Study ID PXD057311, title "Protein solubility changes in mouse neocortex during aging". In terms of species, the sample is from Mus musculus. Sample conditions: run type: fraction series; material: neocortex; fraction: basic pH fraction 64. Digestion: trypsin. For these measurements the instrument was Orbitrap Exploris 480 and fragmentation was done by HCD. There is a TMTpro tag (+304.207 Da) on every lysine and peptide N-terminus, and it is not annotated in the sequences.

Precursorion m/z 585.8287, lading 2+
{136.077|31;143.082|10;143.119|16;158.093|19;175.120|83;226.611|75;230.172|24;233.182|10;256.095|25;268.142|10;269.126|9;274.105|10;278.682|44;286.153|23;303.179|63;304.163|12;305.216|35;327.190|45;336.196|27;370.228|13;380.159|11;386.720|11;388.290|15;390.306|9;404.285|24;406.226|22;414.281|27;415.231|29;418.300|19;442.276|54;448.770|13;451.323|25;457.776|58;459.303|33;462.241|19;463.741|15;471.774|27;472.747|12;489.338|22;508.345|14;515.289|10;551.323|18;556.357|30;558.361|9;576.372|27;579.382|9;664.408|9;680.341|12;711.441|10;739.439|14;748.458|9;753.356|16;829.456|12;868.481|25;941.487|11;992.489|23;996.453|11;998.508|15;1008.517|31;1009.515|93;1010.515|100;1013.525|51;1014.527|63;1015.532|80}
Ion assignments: imm Y at 136.08 | y1-NH3 at 158.09 | y1 at 175.12 | y2-NH3 at 286.15 | y2 at 303.18 | intact tag at 305.22 | a1 at 390.31 | b1 at 418.30 | b2 at 489.34 | b3-H2O at 558.36 | b3 at 576.37 | a4 at 711.44 | b4 at 739.44 | y6 at 753.36 | b5 at 868.48
Ranking: {"LASYEQR": "near certain"}
Backbone bonds with an ion: 6 of 6
Protein's organism: Mus musculus
Neutral mass: 1169.643 Da
Order not shown by the fragments: none